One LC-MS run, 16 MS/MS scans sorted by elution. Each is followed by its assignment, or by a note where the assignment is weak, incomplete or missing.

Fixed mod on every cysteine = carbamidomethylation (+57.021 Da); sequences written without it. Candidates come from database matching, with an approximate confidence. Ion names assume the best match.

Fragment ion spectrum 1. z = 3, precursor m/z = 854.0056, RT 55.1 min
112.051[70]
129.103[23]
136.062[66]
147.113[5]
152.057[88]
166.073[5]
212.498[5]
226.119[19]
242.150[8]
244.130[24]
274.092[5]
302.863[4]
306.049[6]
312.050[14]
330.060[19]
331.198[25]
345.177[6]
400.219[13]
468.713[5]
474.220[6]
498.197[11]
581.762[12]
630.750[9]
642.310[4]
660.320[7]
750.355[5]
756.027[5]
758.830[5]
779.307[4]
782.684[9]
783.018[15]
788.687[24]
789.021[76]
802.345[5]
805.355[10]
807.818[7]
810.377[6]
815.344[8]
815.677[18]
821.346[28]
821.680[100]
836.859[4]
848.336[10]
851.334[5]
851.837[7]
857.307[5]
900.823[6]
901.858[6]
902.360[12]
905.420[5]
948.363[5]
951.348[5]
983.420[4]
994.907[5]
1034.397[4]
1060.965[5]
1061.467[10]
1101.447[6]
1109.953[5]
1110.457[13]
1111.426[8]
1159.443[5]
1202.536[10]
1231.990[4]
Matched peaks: 129.103 (y1-H2O), 147.113 (y1), 226.119 (b2-H2O), 244.130 (b2), 331.198 (y3), 345.177 (b3), 400.219 (y4-H3PO4), 468.713 (y9-H3PO4²⁺), 474.220 (b4), 498.197 (y4), 581.762 (y11-H3PO4²⁺), 630.750 (y11²⁺), 642.310 (b6-H2O), 660.320 (b6), 779.307 (y14-H3PO4²⁺), 807.818 (y15-H3PO4²⁺), 810.377 (y7), 821.346 (p-H3PO4³⁺), 848.336 (p-NH3³⁺), 851.334 (y16-H3PO4²⁺), 851.837 (y16-H3PO4²⁺ 13C), 901.858 (y17-H3PO4²⁺), 905.420 (b9), 994.907 (y19-H3PO4²⁺), 1034.397 (y9), 1109.953 (y21-H3PO4²⁺), 1110.457 (y21-H3PO4²⁺ 13C), 1202.536 (b12-H3PO4)
Candidate: DKTESVTSGPMS[Phospho]PEGS[Phospho]PSKS[Phospho]PSK
Confidence: fairly high
Competing matches: none in contention
Elemental formula: C95H161N26O48P3S
Explained intensity: 30%

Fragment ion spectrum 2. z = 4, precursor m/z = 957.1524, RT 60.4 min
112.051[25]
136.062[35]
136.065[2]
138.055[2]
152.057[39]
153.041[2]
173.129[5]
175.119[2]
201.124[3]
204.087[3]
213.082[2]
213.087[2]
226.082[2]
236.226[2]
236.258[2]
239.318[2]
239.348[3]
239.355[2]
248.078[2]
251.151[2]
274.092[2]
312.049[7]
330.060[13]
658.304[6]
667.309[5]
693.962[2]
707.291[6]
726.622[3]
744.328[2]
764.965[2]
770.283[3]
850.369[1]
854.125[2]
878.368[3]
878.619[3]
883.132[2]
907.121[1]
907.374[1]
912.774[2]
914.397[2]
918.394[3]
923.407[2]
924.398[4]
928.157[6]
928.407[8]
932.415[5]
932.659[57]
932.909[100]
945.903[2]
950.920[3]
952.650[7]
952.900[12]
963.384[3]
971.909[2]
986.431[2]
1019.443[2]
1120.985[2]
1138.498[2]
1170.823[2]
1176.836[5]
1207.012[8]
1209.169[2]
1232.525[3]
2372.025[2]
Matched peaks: 173.129 (a2), 175.119 (y1), 201.124 (b2), 658.304 (y12-H3PO4²⁺), 707.291 (y12²⁺), 726.622 (y20³⁺), 744.328 (y14-H3PO4²⁺), 770.283 (y7), 850.369 (y16-H3PO4²⁺), 914.397 (y18-H3PO4²⁺), 932.415 (p-H3PO4⁴⁺), 932.659 (p-H3PO4⁴⁺ 13C), 932.909 (p-H3PO4⁴⁺ 13C2), 952.650 (p-NH3⁴⁺), 952.900 (p-NH3⁴⁺ 13C), 963.384 (y18²⁺), 971.909 (y19-H3PO4²⁺)
Candidate: SLDGAEFSRPASVSENHDAGPDGDKRDEDGES[Phospho]GGQR selected as M+1
Confidence: very low
Competing matches: none in contention

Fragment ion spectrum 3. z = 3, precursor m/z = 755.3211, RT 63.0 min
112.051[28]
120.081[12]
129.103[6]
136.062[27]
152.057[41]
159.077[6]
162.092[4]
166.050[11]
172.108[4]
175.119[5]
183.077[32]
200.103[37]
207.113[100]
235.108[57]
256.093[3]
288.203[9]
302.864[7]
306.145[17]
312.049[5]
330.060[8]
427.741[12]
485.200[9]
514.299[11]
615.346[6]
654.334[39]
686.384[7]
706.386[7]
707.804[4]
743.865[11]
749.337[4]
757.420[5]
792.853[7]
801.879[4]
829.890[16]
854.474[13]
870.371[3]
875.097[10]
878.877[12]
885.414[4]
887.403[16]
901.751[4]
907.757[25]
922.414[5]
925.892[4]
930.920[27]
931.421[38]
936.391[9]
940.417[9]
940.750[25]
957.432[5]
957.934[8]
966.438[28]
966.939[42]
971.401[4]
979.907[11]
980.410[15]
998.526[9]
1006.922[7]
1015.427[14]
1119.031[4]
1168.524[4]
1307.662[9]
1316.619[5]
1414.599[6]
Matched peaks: 120.081 (F immonium), 129.103 (y1-H2O), 207.113 (a2), 235.108 (b2), 306.145 (b3), 743.865 (y13-H3PO4²⁺), 749.337 (y12²⁺), 792.853 (y13²⁺), 829.890 (y15-H3PO4²⁺), 870.371 (y15-NH3²⁺), 878.877 (y15²⁺), 887.403 (y16-H3PO4²⁺), 930.920 (y17-H3PO4²⁺), 931.421 (y17-H3PO4²⁺ 13C), 936.391 (y16²⁺), 966.438 (y18-H3PO4²⁺), 966.939 (y18-H3PO4²⁺ 13C), 971.401 (y17-NH3²⁺), 979.907 (y17²⁺), 980.410 (y17²⁺ 13C), 1006.922 (y18-NH3²⁺), 1015.427 (y18²⁺)
Candidate: SFASDGDSGTCSPLRHS[Phospho]FQK
Confidence: low
Competing matches: SFASDGDSGTCS[Phospho]PLRHSFQK, very low

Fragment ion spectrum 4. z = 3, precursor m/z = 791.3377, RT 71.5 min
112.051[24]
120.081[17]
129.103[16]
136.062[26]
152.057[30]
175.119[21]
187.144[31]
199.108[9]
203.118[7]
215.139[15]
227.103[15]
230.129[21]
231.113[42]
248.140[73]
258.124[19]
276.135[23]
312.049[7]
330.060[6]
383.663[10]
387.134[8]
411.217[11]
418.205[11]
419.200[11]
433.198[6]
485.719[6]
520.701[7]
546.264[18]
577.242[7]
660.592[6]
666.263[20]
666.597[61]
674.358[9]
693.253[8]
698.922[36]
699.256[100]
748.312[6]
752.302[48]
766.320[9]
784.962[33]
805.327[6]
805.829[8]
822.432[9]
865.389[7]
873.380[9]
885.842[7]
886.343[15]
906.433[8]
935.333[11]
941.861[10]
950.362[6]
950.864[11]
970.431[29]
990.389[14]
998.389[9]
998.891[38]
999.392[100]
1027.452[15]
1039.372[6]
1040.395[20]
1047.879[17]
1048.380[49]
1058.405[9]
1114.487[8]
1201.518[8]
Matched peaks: 187.144 (a2), 215.139 (b2), 485.719 (y9²⁺), 873.380 (y8), 906.433 (y9-CH4SO), 970.431 (y9), 1027.452 (y10), 1040.395 (b10-H2O), 1058.405 (b10), 1114.487 (y11), 1201.518 (y12)
Candidate: TLS[Phospho]QSSESGTLSSGPPGHTM[Oxidation]EVS
Confidence: low
Competing matches: TLSQS[Phospho]SESGTLSSGPPGHTM[Oxidation]EVS, very low; TLSQSS[Phospho]ESGTLSSGPPGHTM[Oxidation]EVS, very low; TLSQSSES[Phospho]GTLSSGPPGHTM[Oxidation]EVS, very low

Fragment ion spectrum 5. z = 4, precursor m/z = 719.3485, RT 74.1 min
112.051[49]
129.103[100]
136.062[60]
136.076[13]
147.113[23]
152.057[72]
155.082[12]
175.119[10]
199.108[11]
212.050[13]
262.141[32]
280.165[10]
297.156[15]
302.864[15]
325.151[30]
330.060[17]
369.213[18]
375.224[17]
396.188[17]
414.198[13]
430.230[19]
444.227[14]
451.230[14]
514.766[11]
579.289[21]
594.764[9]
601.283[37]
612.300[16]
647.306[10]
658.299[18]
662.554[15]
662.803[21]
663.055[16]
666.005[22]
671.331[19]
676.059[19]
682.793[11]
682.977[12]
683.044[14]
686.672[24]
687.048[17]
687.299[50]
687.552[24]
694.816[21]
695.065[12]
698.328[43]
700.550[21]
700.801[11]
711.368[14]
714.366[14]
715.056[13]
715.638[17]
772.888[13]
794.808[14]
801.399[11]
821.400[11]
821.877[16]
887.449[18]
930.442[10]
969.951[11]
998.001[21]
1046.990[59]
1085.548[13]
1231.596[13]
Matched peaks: 129.103 (y1-H2O), 147.113 (y1), 297.156 (internal PAQ), 325.151 (b4-H2O), 369.213 (internal APTV), 396.188 (b5-H2O), 414.198 (b5), 430.230 (y4), 444.227 (y9²⁺), 451.230 (internal PGPAQ), 601.283 (y6-NH3), 612.300 (b7), 698.328 (y21³⁺), 711.368 (b8), 772.888 (y16-H3PO4²⁺), 821.877 (y16²⁺), 887.449 (y9), 969.951 (y19²⁺), 998.001 (y21-H3PO4²⁺), 1046.990 (y21²⁺), 1085.548 (y11)
Candidate: EAAAAPTVAPGPAQPGHVS[Phospho]PTPATTSPGEK
Confidence: fairly high
Competing matches: none in contention
Elemental formula: C121H193N34O45P
Explained intensity: 39%

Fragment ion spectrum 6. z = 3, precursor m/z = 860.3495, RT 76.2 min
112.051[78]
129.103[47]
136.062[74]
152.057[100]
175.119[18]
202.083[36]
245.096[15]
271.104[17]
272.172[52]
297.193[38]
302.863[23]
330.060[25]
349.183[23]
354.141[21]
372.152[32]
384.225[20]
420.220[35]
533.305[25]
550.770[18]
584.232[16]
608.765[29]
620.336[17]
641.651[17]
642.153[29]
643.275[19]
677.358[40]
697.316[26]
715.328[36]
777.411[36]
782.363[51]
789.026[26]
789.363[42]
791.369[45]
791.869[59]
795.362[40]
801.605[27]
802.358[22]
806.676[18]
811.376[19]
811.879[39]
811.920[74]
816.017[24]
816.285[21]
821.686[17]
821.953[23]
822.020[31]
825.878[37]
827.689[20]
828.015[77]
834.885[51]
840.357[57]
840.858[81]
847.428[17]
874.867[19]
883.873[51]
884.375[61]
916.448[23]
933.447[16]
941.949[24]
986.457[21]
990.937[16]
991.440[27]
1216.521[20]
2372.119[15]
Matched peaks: 175.119 (y1), 202.083 (b2), 271.104 (b3-H3PO4), 297.193 (internal PAK), 349.183 (y3), 372.152 (b4-H3PO4), 384.225 (internal SPAK), 420.220 (y4), 533.305 (y5), 608.765 (y12²⁺), 620.336 (y6), 643.275 (y13-H3PO4²⁺), 677.358 (y7), 715.328 (b7-H3PO4), 791.369 (y16-H3PO4²⁺), 791.869 (y16-H3PO4²⁺ 13C), 802.358 (b8-H3PO4), 827.689 (p-H3PO4³⁺), 834.885 (y17-H3PO4²⁺), 840.357 (y16²⁺), 840.858 (y16²⁺ 13C), 847.428 (y9-H3PO4), 874.867 (y17-H2O²⁺), 883.873 (y17²⁺), 884.375 (y17²⁺ 13C), 941.949 (y19-H3PO4²⁺), 990.937 (y19²⁺), 991.440 (y19²⁺ 13C), 1216.521 (y12)
Candidate: SNS[Phospho]TETLSPAKS[Phospho]PSSS[Phospho]TGSIASSR
Confidence: medium
Competing matches: SNS[Phospho]TETLSPAKS[Phospho]PSSST[Phospho]GSIASSR, very low; SNS[Phospho]TETLSPAKS[Phospho]PSS[Phospho]STGSIASSR, very low; SNS[Phospho]TETLSPAKS[Phospho]PS[Phospho]SSTGSIASSR, very low

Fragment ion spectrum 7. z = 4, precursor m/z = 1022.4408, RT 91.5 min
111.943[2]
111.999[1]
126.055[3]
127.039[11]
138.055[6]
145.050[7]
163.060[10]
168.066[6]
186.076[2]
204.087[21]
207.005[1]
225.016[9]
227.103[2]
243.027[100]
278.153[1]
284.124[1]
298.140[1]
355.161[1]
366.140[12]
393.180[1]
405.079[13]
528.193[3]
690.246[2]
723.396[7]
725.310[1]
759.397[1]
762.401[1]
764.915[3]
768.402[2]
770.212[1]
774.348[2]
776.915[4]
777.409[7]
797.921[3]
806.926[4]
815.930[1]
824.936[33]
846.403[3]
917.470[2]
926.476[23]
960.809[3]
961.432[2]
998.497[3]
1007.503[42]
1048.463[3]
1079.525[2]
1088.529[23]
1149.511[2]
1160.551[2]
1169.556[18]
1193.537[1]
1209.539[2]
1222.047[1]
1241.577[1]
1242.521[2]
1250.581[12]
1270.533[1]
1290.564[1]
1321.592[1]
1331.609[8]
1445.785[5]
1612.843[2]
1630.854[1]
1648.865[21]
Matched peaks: 227.103 (b2), 278.153 (y2), 298.140 (b3), 393.180 (y3), 774.348 (y14²⁺), 846.403 (y7), 961.432 (y8), 1048.463 (y9), 1149.511 (y10), 1270.533 (b25²⁺), 1321.592 (y12)
Candidate: EPAPPN[Deamidated]GSAAEPPTEAAS[Phospho]REENQAGPEATTSDPQDLDMK
Confidence: medium
Competing matches: EPAPPNGSAAEPPTEAAS[Phospho]REEN[Deamidated]QAGPEATTSDPQDLDMK, very low

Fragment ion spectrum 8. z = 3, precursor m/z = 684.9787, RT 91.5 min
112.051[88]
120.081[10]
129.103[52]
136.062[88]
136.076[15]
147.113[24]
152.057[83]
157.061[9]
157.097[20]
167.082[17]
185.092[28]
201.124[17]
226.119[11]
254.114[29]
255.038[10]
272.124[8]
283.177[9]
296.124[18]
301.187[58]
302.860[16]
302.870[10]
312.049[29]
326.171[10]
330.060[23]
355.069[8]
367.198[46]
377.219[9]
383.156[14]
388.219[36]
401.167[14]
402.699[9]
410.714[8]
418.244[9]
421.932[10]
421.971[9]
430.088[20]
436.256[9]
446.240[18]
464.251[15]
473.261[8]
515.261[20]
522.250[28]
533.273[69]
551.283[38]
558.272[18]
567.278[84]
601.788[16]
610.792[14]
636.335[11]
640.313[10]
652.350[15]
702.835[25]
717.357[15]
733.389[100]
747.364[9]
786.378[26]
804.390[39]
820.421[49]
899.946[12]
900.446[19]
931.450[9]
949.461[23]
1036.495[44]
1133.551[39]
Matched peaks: 120.081 (F immonium), 129.103 (y1-H2O), 147.113 (y1), 157.061 (b2-H3PO4), 157.097 (internal SP-CO), 167.082 (internal SP-H2O), 185.092 (internal SP), 201.124 (internal LS), 254.114 (b3-H3PO4), 255.038 (b2), 272.124 (internal SPS), 283.177 (y3-H2O), 301.187 (y3), 367.198 (y7²⁺), 388.219 (y4), 401.167 (internal SPSE), 410.714 (y8²⁺), 464.251 (b5-H3PO4), 551.283 (b6-H3PO4), 558.272 (y11-H2O²⁺), 567.278 (y11²⁺), 601.788 (y12-H2O²⁺), 610.792 (y12²⁺), 636.335 (y6), 702.835 (y14²⁺), 733.389 (y7), 820.421 (y8), 899.946 (y18²⁺), 900.446 (y18²⁺ 13C), 931.450 (y9-H2O), 949.461 (y9), 1036.495 (y10), 1133.551 (y11)
Candidate: SS[Phospho]PPLSPSSPSESPTFSPGK
Confidence: low
Competing matches: SSPPLS[Phospho]PSSPSESPTFSPGK, very low; S[Phospho]SPPLSPSSPSESPTFSPGK, very low

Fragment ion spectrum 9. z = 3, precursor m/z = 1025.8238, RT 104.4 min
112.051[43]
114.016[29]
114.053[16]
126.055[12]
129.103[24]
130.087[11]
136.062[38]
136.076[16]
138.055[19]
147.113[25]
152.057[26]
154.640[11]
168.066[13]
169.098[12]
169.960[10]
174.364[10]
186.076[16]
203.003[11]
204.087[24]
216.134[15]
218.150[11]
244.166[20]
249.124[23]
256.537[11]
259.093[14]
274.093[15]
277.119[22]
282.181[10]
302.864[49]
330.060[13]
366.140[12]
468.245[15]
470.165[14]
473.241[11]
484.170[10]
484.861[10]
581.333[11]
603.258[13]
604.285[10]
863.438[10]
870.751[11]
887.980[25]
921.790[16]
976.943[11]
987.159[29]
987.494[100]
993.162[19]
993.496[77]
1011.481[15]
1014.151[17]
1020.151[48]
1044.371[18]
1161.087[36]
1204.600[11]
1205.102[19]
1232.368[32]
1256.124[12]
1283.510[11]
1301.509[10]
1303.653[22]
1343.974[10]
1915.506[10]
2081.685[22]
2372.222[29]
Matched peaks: 129.103 (y1-H2O), 130.087 (y1-NH3), 147.113 (y1), 216.134 (b2), 218.150 (y2), 470.165 (b4), 887.980 (y16²⁺), 993.162 (p-H3PO4³⁺), 1020.151 (p-NH3³⁺), 1161.087 (y21²⁺), 1204.600 (y22²⁺), 1205.102 (y22²⁺ 13C), 1283.510 (b12-H2O), 1301.509 (b12), 1303.653 (y24²⁺)
Candidate: SKSS[Phospho]PTSPTSCTPPPRPPVLEEWTSAAK
Confidence: medium
Competing matches: SKS[Phospho]SPTSPTSCTPPPRPPVLEEWTSAAK, very low; S[Phospho]KSSPTSPTSCTPPPRPPVLEEWTSAAK, very low

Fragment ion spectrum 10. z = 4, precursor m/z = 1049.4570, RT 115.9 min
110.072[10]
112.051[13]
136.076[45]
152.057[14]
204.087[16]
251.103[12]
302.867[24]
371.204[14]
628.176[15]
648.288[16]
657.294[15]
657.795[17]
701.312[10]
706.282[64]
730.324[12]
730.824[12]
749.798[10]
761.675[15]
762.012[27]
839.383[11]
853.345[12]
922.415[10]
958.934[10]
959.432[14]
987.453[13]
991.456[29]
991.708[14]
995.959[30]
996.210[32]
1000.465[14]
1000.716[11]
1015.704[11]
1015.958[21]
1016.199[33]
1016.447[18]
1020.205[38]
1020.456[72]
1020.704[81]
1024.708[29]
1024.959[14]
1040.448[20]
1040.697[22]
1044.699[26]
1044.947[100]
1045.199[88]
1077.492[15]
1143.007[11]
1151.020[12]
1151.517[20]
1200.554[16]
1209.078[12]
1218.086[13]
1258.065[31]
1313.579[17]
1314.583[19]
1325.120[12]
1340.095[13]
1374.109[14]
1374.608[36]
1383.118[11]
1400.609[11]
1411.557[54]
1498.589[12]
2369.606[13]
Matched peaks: 110.072 (H immonium), 136.076 (Y immonium), 371.204 (y3), 628.176 (b5-NH3), 657.294 (y12-H3PO4²⁺), 657.795 (y12-H3PO4²⁺ 13C), 706.282 (y12²⁺), 730.324 (b14-NH3²⁺), 730.824 (b14-NH3²⁺ 13C), 749.798 (y13²⁺), 853.345 (y7), 958.934 (b18-NH3²⁺), 959.432 (b18-NH3²⁺ 13C), 995.959 (b19²⁺), 1044.699 (p-NH3⁴⁺), 1044.947 (p-NH3⁴⁺ 13C), 1045.199 (p-NH3⁴⁺ 13C2), 1151.020 (b22-NH3²⁺), 1151.517 (b22-NH3²⁺ 13C), 1200.554 (b23-NH3²⁺), 1258.065 (b24-NH3²⁺), 1313.579 (y12-H3PO4), 1314.583 (y12-H3PO4 13C), 1383.118 (b26-NH3²⁺), 1400.609 (y13-H3PO4), 1411.557 (y12), 1498.589 (y13)
Candidate: QS[Phospho]PDHPTVGAGVLHITENGPTEVDYSPSDMQDSS[Phospho]LSHK selected as M+2
Confidence: very low
Competing matches: QS[Phospho]PDHPTVGAGVLHITENGPTEVDYSPSDMQDS[Phospho]SLSHK selected as M+2, very low

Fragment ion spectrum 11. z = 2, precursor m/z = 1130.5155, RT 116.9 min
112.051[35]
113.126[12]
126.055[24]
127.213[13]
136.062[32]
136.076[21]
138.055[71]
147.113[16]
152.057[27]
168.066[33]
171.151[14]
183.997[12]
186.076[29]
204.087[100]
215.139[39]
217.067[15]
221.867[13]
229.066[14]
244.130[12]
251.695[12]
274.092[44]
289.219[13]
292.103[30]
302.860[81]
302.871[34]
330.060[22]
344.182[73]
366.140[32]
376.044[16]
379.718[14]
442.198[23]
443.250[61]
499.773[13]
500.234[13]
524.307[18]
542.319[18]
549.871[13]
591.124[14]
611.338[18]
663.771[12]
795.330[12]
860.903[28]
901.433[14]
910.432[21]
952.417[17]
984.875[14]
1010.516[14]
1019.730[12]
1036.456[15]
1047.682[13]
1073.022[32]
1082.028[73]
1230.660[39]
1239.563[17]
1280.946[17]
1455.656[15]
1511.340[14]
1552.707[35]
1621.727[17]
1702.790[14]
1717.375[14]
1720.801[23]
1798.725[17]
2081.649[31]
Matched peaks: 136.076 (Y immonium), 215.139 (b2), 344.182 (b3), 442.198 (y3), 443.250 (b4), 524.307 (b5-H2O), 542.319 (b5), 611.338 (b6-H3PO4), 952.417 (y9), 1010.516 (b10-H3PO4), 1239.563 (y12)
Candidate: TLEVVS[Phospho]PSQSVTGSAGHTPYY
Confidence: fairly high
Competing matches: none in contention
Elemental formula: C96H147N24O37P
Explained intensity: 20%

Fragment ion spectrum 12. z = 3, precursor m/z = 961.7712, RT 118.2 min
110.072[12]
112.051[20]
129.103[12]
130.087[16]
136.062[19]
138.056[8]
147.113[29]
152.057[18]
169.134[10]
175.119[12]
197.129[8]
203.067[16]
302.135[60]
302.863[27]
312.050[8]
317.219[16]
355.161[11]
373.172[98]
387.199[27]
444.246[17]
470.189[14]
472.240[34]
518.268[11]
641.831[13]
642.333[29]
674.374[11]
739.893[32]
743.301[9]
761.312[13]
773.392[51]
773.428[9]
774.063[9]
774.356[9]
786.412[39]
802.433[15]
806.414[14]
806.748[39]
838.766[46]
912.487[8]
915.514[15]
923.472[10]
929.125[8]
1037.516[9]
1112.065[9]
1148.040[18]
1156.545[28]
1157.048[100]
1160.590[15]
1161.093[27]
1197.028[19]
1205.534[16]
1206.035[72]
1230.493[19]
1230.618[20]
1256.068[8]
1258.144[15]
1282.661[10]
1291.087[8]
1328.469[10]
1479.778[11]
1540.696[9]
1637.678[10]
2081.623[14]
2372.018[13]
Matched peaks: 110.072 (H immonium), 175.119 (y1), 203.067 (b2), 302.135 (b3), 355.161 (b4-H2O), 373.172 (b4), 387.199 (y9²⁺), 444.246 (a5), 472.240 (b5), 518.268 (y6), 773.392 (y9), 1156.545 (y23-H3PO4²⁺), 1157.048 (y23-H3PO4²⁺ 13C), 1197.028 (y23-NH3²⁺), 1205.534 (y23²⁺), 1206.035 (y23²⁺ 13C)
Candidate: SDVAVPLTLHGYSDLDS[Phospho]EEPGTGGAASR selected as M+2
Confidence: low
Competing matches: SDVAVPLTLHGYS[Phospho]DLDSEEPGTGGAASR selected as M+2, very low; SDVAVPLT[Phospho]LHGYSDLDSEEPGTGGAASR selected as M+2, very low

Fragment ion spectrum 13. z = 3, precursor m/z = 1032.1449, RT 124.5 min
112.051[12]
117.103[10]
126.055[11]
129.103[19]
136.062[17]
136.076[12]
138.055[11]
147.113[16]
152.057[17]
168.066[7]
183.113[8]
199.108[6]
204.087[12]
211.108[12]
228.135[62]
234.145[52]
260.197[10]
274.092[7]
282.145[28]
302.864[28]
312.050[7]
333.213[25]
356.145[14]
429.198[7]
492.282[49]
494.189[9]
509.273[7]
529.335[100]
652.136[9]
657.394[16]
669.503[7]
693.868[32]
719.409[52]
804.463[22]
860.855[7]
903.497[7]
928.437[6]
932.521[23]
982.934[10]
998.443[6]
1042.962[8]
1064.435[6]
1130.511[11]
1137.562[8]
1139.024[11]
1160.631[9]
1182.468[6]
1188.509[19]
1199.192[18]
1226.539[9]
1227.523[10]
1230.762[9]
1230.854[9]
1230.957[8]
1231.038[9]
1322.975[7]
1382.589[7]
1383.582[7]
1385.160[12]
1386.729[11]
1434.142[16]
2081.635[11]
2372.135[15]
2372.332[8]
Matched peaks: 129.103 (y1-H2O), 147.113 (y1), 211.108 (b2-NH3), 228.135 (b2), 234.145 (y2), 282.145 (internal PPS), 333.213 (y3), 356.145 (internal PEE), 492.282 (internal PPSPL), 509.273 (b5), 529.335 (y5), 657.394 (y6), 693.868 (y12²⁺), 719.409 (b7), 804.463 (y7), 903.497 (b9), 932.521 (y8), 1137.562 (b11), 1139.024 (y21-H3PO4²⁺), 1160.631 (y10), 1386.729 (y12)
Candidate: VQPPSPLPSSM[Oxidation]DSNSS[Phospho]PEEVQFQPVVSK selected as M+1
Confidence: low
Competing matches: VQPPSPLPSSM[Oxidation]DSNS[Phospho]SPEEVQFQPVVSK selected as M+1, very low; VQPPSPLPSSM[Oxidation]DS[Phospho]NSSPEEVQFQPVVSK selected as M+1, very low

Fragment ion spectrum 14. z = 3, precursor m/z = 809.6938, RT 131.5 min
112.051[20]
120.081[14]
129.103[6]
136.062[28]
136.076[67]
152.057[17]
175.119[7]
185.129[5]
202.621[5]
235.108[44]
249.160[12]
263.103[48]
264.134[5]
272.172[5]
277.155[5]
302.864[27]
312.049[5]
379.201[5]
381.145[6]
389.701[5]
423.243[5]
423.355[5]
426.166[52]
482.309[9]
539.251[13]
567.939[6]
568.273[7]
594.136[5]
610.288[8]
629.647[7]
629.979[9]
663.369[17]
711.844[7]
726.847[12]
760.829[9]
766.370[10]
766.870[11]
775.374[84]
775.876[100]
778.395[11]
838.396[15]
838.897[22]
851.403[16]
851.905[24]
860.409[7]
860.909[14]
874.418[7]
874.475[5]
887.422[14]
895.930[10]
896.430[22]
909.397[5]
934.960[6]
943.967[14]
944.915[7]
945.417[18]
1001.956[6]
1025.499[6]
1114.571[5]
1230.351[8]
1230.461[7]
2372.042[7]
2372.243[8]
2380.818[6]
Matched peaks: 120.081 (F immonium), 136.076 (Y immonium), 175.119 (y1), 185.129 (internal LA), 235.108 (a2), 249.160 (internal YL-CO), 263.103 (b2), 277.155 (internal YL), 389.701 (y6²⁺), 426.166 (b3), 539.251 (b4), 610.288 (b5), 663.369 (y5), 726.847 (y12²⁺), 766.370 (y13-H2O²⁺), 766.870 (y13-H2O²⁺ 13C), 775.374 (y13²⁺), 775.876 (y13²⁺ 13C), 778.395 (y6), 860.409 (y15-H3PO4²⁺), 895.930 (y16-H3PO4²⁺), 909.397 (y15²⁺), 944.915 (y16²⁺)
Candidate: DFYLATS[Phospho]PPDSFLDDHHLTR
Confidence: medium
Competing matches: DFYLAT[Phospho]SPPDSFLDDHHLTR, very low

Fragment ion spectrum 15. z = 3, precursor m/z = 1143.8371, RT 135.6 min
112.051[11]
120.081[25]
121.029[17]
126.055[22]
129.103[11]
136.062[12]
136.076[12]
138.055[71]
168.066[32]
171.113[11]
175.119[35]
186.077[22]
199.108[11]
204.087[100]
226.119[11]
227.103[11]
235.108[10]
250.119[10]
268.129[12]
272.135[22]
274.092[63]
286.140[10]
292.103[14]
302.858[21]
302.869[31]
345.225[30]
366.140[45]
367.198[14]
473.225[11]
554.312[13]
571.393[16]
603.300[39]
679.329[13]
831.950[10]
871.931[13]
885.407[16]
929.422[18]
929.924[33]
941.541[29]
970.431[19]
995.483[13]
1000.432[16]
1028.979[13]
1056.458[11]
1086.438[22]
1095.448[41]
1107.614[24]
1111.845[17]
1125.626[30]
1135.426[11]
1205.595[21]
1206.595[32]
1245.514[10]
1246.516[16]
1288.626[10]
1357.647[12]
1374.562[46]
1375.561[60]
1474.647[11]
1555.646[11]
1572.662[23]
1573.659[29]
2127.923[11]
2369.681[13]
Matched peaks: 175.119 (y1), 272.135 (b2), 286.140 (internal IN[Deamidated]G), 345.225 (y3), 554.312 (y11-H3PO4²⁺), 571.393 (y5), 603.300 (y11²⁺), 885.407 (b8), 929.422 (y17²⁺), 929.924 (y17²⁺ 13C), 941.541 (y9), 1000.432 (b9), 1107.614 (y11-H3PO4), 1205.595 (y11), 1245.514 (b12), 1288.626 (y12-H2O), 1374.562 (b13), 1375.561 (b13 13C), 1555.646 (b15-NH3), 1572.662 (b15), 1573.659 (b15 13C)
Candidate: RDPSSNDIN[Deamidated]GGMEPTPS[Phospho]TVSTPS[Phospho]PSADLLGLR
Confidence: fairly high
Competing matches: none in contention
Elemental formula: C135H223N39O59P2S
Explained intensity: 36%

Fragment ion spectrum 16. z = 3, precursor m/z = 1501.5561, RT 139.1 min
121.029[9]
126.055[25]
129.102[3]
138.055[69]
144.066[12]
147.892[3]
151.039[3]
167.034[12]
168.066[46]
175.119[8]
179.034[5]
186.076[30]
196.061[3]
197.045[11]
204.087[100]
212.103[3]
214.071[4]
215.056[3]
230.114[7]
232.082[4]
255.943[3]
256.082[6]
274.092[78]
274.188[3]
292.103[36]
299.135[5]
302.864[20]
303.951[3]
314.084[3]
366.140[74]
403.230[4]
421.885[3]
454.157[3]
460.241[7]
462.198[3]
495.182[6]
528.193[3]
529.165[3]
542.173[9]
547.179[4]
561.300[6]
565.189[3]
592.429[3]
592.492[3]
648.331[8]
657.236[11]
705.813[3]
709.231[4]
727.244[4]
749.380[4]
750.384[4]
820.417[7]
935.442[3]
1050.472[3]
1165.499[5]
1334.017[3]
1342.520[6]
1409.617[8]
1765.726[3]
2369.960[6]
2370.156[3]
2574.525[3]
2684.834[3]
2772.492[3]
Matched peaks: 175.119 (y1), 212.103 (b2-H2O), 230.114 (b2), 274.188 (y2), 299.135 (b3-H3PO4), 403.230 (y3), 462.198 (b4-H3PO4), 561.300 (y5), 648.331 (y6), 749.380 (y7), 820.417 (y8), 935.442 (y9), 1050.472 (y10), 1165.499 (y11), 1409.617 (y13), 1765.726 (y17-NH3)
Candidate: TQS[Phospho]YPTDWSDDESNNPFS[Phospho]STDAN[Deamidated]GDSNPFDDDATSGTEVR
Confidence: low
Competing matches: TQS[Phospho]YPTDWSDDESN[Deamidated]NPFS[Phospho]STDANGDSNPFDDDATSGTEVR, very low; TQS[Phospho]YPTDWSDDESNNPFSSTDANGDS[Phospho]NPFDDDATSGTEVR selected as M+1, very low; TQS[Phospho]YPTDWSDDESNN[Deamidated]PFS[Phospho]STDANGDSNPFDDDATSGTEVR, very low

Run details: The sample was taken from Homo sapiens. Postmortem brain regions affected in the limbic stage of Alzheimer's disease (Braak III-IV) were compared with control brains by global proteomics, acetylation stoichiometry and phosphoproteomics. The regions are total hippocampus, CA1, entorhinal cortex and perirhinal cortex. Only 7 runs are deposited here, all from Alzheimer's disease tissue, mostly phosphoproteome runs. Sample conditions: material: brain tissue, entorhinal cortex; clinical group: Alzheimer's disease (Braak stage III-IV); extract: Fe(III)-IMAC phosphopeptide enrichment. The peptides result from digestion with trypsin. Instrument = Q Exactive HF; fragmentation = HCD.